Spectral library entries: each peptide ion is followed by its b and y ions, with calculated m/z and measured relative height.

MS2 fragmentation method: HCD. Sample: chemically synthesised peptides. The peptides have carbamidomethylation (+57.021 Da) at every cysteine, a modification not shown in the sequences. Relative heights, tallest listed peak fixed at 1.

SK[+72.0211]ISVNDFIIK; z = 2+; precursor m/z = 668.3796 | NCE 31
288.155[1.00] [b2]
935.520[0.56] [y8]
1048.604[0.51] [y9]
401.239[0.21] [b3]
147.113[0.18] [y1]
373.281[0.09] [y3]
260.197[0.08] [y2]
520.349[0.07] [y4]
749.419[0.05] [y6]
635.376[0.04] [y5]
587.340[0.04] [b5]
848.488[0.04] [y7]
963.478[0.03] [b8]
482.243[0.03] [b8^2+]
488.271[0.02] [b4]
595.327[0.02] [b10^2+]

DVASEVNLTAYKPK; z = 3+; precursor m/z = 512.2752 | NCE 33
707.409[1.00] [y6]
244.166[0.99] [y2]
215.103[0.88] [b2]
934.536[0.81] [y8]
606.361[0.50] [y5]
820.493[0.42] [y7]
372.261[0.31] [y3]
1033.604[0.30] [y9]
660.862[0.28] [y12^2+]
147.113[0.27] [y1]
535.324[0.26] [y4]
625.343[0.21] [y11^2+]
517.306[0.14] [y9^2+]
286.140[0.11] [b3]
1162.647[0.09] [y10]
467.771[0.06] [y8^2+]
581.827[0.05] [y10^2+]
354.208[0.05] [y6^2+]
268.166[0.05] [y4^2+]
373.172[0.04] [b4]

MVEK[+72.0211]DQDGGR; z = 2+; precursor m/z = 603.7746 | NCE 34
976.433[1.00] [y8]
647.274[0.51] [y6]
847.390[0.44] [y7]
289.162[0.33] [y3]
231.116[0.26] [b2]
532.247[0.24] [y5]
1075.501[0.16] [y9]
404.189[0.12] [y4]
175.119[0.06] [y1]
424.199[0.06] [y7^2+]
360.159[0.05] [b3]
488.720[0.03] [y8^2+]
232.140[0.02] [y2]
538.254[0.02] [y9^2+]
560.275[0.02] [b4]
675.302[0.01] [b5]

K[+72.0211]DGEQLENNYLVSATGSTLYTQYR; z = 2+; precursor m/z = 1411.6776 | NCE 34
1347.654[1.00] [y12]
1446.722[0.49] [y13]
1189.585[0.43] [y10]
1088.537[0.37] [y9]
1559.806[0.36] [y14]
1260.622[0.30] [y11]
567.289[0.24] [y4]
175.119[0.23] [y1]
843.436[0.21] [y6]
502.214[0.18] [b4]
730.352[0.18] [y5]
630.273[0.16] [b5]
316.150[0.15] [b2]
944.484[0.15] [y7]
1722.870[0.12] [y15]
466.241[0.10] [y3]
1836.913[0.09] [y16]
373.172[0.09] [b3]
338.182[0.09] [y2]
872.400[0.08] [b7]
1950.956[0.07] [y17]
743.357[0.07] [b6]
1031.516[0.07] [y8]

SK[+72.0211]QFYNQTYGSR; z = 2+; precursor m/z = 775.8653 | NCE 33
288.155[1.00] [b2]
175.119[0.88] [y1]
416.214[0.58] [b3]
825.385[0.47] [y7]
1135.517[0.45] [y9]
988.448[0.43] [y8]
1263.575[0.29] [y10]
583.283[0.28] [y5]
482.236[0.28] [y4]
319.172[0.28] [y3]
711.342[0.22] [y6]
563.282[0.13] [b4]

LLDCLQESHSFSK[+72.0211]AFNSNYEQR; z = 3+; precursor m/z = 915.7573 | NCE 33
1057.470[1.00] [y8]
1128.507[0.62] [y9]
910.401[0.61] [y7]
175.119[0.46] [y1]
796.358[0.41] [y6]
227.175[0.29] [b2]
303.178[0.27] [y2]
1649.755[0.23] [y13]
709.326[0.23] [y5]
1415.655[0.22] [y11]
1328.623[0.19] [y10]
595.283[0.16] [y4]
342.202[0.15] [b3]
298.145[0.11] [y4^2+]

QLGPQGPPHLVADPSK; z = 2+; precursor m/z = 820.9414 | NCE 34
234.145[1.00] [y2]
147.113[0.58] [y1]
242.150[0.20] [b2]
700.370[0.17] [y14^2+]
299.171[0.17] [b3]
1399.733[0.08] [y14]
598.333[0.08] [b12^2+]
1310.685[0.07] [b13]
396.224[0.04] [b4]